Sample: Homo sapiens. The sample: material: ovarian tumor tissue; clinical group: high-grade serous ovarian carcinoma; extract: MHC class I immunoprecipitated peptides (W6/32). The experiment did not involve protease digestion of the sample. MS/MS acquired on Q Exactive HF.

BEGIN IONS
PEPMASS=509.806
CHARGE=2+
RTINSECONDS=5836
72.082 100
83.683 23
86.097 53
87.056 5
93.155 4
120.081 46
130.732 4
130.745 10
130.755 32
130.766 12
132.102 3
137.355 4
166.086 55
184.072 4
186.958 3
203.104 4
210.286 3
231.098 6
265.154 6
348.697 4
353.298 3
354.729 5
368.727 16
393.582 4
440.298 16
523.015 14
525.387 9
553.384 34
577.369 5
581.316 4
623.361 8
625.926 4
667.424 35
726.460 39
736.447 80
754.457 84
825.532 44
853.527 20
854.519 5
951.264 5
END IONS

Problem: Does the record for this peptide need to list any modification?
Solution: No modification to report.

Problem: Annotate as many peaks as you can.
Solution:
ion	m/z
y1 +F	166.086
y2 +V	265.154
b4	440.298
b5 +I	553.384
b6 +N	667.424
b7 +S	754.457
b8 +V	853.527
b7-18	736.447
b7-18^2	368.727
a5	525.387
a7	726.460
a8	825.532
imm(V)	72.082
imm(L/I)	86.097
imm(N)	87.056
imm(F)	120.081

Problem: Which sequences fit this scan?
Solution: GRLLINSVF (99%)

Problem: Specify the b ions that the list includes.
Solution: b4, b5, b6, b7 and b8.

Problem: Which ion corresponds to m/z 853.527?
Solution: The m/z 853.527 peak is b8, meaning the first 8 residues (GRLLINSV), charge 1+.

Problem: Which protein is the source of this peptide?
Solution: Protein Aster-A (GRAMD1A, Q96CP6), residues 368 to 376.